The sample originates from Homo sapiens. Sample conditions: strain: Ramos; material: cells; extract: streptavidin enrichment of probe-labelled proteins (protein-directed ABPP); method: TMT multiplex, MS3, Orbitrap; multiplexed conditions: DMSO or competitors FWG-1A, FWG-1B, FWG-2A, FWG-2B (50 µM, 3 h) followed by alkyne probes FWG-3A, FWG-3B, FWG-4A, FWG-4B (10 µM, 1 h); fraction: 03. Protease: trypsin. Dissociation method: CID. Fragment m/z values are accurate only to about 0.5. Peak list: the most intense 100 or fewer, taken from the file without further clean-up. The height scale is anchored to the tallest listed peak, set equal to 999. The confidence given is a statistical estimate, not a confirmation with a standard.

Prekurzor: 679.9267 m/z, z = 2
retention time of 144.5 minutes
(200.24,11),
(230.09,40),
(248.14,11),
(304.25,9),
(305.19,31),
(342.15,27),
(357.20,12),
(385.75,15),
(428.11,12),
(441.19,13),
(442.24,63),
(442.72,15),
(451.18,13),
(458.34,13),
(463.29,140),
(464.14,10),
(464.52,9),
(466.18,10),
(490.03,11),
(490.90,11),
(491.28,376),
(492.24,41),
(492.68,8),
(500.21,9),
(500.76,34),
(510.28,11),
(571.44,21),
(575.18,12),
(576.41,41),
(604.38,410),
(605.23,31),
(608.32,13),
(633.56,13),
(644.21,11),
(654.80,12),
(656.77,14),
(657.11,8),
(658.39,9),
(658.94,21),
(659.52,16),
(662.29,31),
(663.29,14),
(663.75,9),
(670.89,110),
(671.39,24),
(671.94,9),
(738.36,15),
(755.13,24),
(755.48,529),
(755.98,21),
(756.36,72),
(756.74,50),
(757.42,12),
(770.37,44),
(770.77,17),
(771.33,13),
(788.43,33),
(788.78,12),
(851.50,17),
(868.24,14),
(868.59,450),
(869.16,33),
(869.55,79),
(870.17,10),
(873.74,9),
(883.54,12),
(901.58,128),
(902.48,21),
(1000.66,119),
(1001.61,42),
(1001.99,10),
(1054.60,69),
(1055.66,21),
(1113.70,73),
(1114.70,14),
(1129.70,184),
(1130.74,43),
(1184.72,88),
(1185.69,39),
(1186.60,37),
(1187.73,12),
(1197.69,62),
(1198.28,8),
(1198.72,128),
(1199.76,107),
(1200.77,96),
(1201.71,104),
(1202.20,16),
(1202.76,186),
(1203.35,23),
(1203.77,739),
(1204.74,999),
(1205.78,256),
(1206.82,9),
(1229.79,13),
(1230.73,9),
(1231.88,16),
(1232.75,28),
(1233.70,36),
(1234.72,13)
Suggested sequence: [TMTpro]-WLPSLVLAR
Certainty: confident, 99%
Calculated mass: 1357.8406 Da
Explained intensity: 40%
Species: Homo sapiens
Precursor neutral mass: 1357.839 Da
Identified fragments: 342.15 (y3-NH3+), 463.29 (a1+), 491.28 (b1+), 492.24 (b1+ iso1), 571.44 (y5+), 576.41 (a2+), 604.38 (b2+), 605.23 (b2+ iso1), 670.89 (precursor-H2O++), 755.48 (y7+), 770.37 (b4-H2O+), 788.43 (b4+), 868.59 (y8+), 901.58 (b5+), 902.48 (b5+ iso1), 1000.66 (b6+), 1001.61 (b6+ iso1), 1113.70 (b7+), 1114.70 (b7+ iso1), 1184.72 (b8+), 1185.69 (b8+ iso1)